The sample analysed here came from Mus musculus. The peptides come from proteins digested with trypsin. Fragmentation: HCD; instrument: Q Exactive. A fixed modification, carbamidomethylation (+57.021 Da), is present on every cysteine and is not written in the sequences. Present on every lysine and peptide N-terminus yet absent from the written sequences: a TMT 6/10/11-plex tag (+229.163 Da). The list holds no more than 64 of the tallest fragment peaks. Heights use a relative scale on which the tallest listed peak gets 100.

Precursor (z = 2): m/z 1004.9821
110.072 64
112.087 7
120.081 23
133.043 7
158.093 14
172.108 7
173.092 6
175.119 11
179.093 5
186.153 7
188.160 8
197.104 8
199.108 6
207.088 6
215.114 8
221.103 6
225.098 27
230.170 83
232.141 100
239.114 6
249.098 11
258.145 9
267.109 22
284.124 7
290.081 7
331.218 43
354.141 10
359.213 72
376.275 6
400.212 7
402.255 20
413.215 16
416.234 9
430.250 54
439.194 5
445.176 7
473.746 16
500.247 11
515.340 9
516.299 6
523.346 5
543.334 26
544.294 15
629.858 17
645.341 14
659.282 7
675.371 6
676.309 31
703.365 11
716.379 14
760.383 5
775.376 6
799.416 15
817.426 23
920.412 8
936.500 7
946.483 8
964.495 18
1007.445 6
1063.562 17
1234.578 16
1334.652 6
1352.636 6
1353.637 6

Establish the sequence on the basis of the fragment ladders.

Precursor m/z 1004.9821 at 2+ works out to 2007.950 Da neutral mass.

The y-ion series, read from the C-terminus, with a start of 19.018 (water plus a proton):
y1 175.119: +156.101 = R
y2 232.141: +57.022 = G
y ion 676.309: +444.168 = a gap, not read here
y ion 775.376: +99.067 = V
Interval from the last y ion to the full peptide (MH+): 1233.58 = a gap, not read here

The b ladder begins at 1.007 (a proton) and is read from the N-terminus:
b1 359.213: +358.206 = E with the terminal +229.16
b2 430.250: +71.037 = A
b3 543.334: +113.084 = L/I
b4 703.365: +160.031 = C(+57.02)
b5 760.383: +57.018 = G
b6 920.412: +160.029 = C(+57.02)
b7 1007.445: +87.033 = S
b9 1234.578: +227.133 = a gap that fits A + R, or L/I + N, or Q + V (order open)

These singly charged ions give only part of the sequence: EALCGCS[227.133 Da]V[444.168 Da]GR. Any L could be I.

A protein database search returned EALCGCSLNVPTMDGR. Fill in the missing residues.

LN accounts for the 227.133 gap (calc. 227.127).
PTMD accounts for the 444.168 gap (calc. 444.168).
Peptide mass: 2007.938 Da (calculated).

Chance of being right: 99%
What each peak is:
y(2)	232.141
intact tag	230.170
b(1)	359.213
b(2)	430.250
a(1)	331.218
y(6)	676.309
b(3)	543.334
a(2)	402.255
b(9)	1234.578
y(1)-NH3	158.093
y(1)	175.119
b(4)	703.365
a(3)	515.340
y(2)-NH3	215.114
b(6)	920.412
PTMD internal	445.176
immonium C(cam)	133.043
y(6)-NH3	659.282
immonium R-NH3	112.087
a(4)	675.371
y(7)	775.376
b(7)	1007.445
PT internal	199.108
b(5)	760.383